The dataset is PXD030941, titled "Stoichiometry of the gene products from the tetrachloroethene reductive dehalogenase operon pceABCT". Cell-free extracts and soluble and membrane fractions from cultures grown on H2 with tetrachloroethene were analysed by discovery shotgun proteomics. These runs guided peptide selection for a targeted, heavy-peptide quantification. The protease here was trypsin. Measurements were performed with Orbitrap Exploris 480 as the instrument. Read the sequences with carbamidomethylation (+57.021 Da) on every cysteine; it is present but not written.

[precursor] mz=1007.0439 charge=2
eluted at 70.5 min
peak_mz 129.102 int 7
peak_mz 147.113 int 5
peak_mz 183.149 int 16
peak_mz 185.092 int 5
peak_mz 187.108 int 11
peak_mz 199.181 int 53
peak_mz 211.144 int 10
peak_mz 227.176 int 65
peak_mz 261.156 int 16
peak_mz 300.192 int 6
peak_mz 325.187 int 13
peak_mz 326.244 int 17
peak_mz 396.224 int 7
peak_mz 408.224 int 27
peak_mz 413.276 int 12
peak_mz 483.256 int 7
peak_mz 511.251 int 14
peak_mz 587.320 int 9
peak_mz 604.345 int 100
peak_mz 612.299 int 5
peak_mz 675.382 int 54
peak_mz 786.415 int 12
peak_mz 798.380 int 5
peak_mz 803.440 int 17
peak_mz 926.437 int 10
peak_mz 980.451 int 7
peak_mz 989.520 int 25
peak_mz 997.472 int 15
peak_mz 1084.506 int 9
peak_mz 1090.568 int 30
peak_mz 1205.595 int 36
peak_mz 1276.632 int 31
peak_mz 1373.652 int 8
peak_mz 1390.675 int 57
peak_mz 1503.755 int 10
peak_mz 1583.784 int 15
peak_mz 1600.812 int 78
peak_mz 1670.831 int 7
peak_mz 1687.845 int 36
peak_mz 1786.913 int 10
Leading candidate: IIVSPINADTWQAPVFNK, 0.99
PTMs: none
Molecular formula: C94H145N23O26
Calculated mass: 2012.0731 Da
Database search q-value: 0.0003
Stretches of unproven order: P14-V15
What each peak is:
| m/z | ion |
|---|---|
| 129.102 | y1-H2O |
| 147.113 | y1 |
| 183.149 | int PI-CO |
| 185.092 | int SP |
| 187.108 | int VS |
| 199.181 | a2 |
| 211.144 | int PI |
| 227.176 | b2 |
| 261.156 | y2 |
| 300.192 | int IVS |
| 325.187 | int PIN |
| 326.244 | b3 |
| 396.224 | int PINA |
| 408.224 | y3 |
| 413.276 | b4 |
| 511.251 | int PINAD |
| 587.320 | y5-NH3 |
| 604.345 | y5 |
| 612.299 | int PINADT |
| 675.382 | y6 |
| 786.415 | y7-NH3 |
| 803.440 | y7 |
| 989.520 | y8 |
| 1090.568 | y9 |
| 1205.595 | y10 |
| 1276.632 | y11 |
| 1373.652 | y12-NH3 |
| 1390.675 | y12 |
| 1503.755 | y13 |
| 1583.784 | y14-NH3 |
| 1600.812 | y14 |
| 1670.831 | y15-NH3 |
| 1687.845 | y15 |
| 1786.913 | y16 |